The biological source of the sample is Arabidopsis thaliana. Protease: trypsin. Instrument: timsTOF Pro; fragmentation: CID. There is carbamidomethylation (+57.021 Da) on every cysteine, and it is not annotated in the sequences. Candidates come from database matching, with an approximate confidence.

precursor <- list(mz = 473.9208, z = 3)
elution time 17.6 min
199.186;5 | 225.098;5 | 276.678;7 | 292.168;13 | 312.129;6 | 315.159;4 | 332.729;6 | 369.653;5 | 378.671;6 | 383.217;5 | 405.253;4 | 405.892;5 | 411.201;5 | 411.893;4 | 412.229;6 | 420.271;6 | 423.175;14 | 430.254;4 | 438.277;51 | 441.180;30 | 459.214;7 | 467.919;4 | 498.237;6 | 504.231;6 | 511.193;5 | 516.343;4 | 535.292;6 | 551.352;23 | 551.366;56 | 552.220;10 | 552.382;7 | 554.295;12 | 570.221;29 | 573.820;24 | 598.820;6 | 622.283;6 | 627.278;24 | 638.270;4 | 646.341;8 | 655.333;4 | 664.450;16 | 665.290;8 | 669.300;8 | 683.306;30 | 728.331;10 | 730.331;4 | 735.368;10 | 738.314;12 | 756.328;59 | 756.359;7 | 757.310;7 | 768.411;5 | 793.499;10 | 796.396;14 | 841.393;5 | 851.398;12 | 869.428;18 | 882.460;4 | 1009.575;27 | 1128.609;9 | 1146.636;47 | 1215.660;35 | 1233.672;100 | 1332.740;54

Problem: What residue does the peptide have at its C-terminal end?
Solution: That is lysine (K).

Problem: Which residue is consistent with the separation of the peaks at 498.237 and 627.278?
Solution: The distance between the peaks is 129.041, which fits the residue mass of glutamate (E), 129.043.

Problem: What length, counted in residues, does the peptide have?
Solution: Length: 12 residues.

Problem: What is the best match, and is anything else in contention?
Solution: SVSHSEELLYKK
Assignment confidence: confident

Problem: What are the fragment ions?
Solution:
  438.277 y3
  551.366 y4
  664.450 y5
  332.729 y5²⁺
  793.499 y6
  1009.575 y8
  1146.636 y9
  573.820 y9²⁺
  1233.672 y10
  411.893 y10³⁺
  1332.740 y11
  411.201 b4
  498.237 b5
  627.278 b6
  756.328 b7
  378.671 b7²⁺
  869.428 b8
  1128.609 y9-H2O
  1215.660 y10-H2O
  738.314 b7-H2O
  851.398 b8-H2O
  728.331 a7
  467.919 precursor-H2O³⁺
  292.168 int YK
  405.253 int LYK
  441.180 int SHSE
  459.214 int SEEL
  412.229 y10³⁺+i